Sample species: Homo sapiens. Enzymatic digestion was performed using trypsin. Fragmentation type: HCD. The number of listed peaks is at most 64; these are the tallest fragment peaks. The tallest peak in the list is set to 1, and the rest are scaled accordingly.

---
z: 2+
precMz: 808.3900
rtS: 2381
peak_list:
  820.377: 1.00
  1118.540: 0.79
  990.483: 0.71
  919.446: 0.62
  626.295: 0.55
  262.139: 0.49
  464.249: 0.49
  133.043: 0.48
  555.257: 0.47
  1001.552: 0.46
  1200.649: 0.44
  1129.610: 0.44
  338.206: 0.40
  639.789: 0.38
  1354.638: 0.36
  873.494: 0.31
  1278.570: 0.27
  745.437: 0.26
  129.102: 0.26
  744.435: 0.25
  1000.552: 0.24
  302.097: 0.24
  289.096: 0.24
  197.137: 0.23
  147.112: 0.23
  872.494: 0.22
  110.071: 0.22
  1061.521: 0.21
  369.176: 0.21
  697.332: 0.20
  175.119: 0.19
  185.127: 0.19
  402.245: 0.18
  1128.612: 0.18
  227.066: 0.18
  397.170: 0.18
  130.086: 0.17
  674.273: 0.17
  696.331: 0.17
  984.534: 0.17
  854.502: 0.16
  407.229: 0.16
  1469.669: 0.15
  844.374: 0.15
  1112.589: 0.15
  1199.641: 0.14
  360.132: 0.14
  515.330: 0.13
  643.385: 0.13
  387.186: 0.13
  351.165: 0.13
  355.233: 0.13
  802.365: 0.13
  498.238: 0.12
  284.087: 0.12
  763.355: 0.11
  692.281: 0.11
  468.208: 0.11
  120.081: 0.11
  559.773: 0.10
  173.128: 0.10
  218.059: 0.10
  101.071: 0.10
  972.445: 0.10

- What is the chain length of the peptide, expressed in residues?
  Peptide length = 15 residues.

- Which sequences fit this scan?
  1. [-17.0265]-QLLC[+57.0215]GAAVGTREDDK | firm

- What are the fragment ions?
  101.07 [immonium Q], 129.10 [y_1-18], 130.09 [y_1-17], 133.04 [immonium C(cam)], 147.11 [y_1], 218.06 [int C[+57.0215]G], 262.14 [y_2], 289.10 [int C[+57.0215]GA], 338.21 [b_3], 360.13 [int C[+57.0215]GAA], 498.24 [b_4], 555.26 [b_5], 559.77 [y_11^2], 626.30 [b_6], 639.79 [y_12^2], 696.33 [y_13^2], 697.33 [b_7], 763.36 [y_6], 802.37 [y_7-18], 820.38 [y_7], 919.45 [y_8], 990.48 [y_9], 1061.52 [y_10], 1118.54 [y_11], 1278.57 [y_12], 1354.64 [b_13], 1469.67 [b_14]